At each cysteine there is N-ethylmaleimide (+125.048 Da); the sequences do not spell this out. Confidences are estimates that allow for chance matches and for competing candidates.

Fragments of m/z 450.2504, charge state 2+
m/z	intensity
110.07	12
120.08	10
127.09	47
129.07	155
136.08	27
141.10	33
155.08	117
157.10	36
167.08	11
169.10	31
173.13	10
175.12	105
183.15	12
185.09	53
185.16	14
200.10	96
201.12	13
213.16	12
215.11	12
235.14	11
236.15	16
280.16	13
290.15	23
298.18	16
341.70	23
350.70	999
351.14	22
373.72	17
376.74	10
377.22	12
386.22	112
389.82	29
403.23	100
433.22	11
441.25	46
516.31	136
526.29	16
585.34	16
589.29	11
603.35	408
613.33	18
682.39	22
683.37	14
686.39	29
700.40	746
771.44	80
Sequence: GAAPSLLDR, probability 0.99
Modifications: none | Elemental formula: C38H66N12O13 | Error: -1.1 ppm | Explained intensity: 88% | Cleavages seen: 7 of 8 | Protein: BY PROTMAP: gi|472587258|gb|EMS24757.1| protein AIR1/2 [Rhodosporidium toruloides NP11] gi|647401185|emb|CDR47257.1| RHTO0S14e01156g1_1 [Rhodosporidium toruloides] (FGENESH: predicted gene_2.548, A0A0K3C9E8) | Protein positions: 596-604 | Taxon: Rhodotorula toruloides
Marked peaks:
- 129.07: b2
- 141.10: internal-AP-CO
- 157.10: internal-PS-CO
- 167.08: internal-PS-H2O
- 169.10: internal-AP
- 173.13: internal-SL-CO
- 175.12: y1
- 185.09: internal-PS
- 200.10: b3
- 201.12: internal-SL
- 280.16: internal-PSL-H2O
- 290.15: y2
- 298.18: internal-PSL
- 341.70: y6-H2O^2
- 350.70: y6^2
- 377.22: y7-H2O^2
- 386.22: y7^2
- 403.23: y3
- 441.25: p-H2O^2
- 516.31: y4
- 526.29: internal-PSLLD
- 585.34: y5-H2O
- 603.35: y5
- 682.39: y6-H2O
- 683.37: y6-NH3
- 700.40: y6
- 771.44: y7

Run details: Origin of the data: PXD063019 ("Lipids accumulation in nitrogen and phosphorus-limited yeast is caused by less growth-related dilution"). Species listed for the study: Yarrowia lipolytica and Rhodotorula toruloides. Sample details: strain: IFO0880; material: cells; method: label-free data-dependent acquisition, Orbitrap Fusion Lumos. Enzyme: trypsin. Fragmentation = HCD.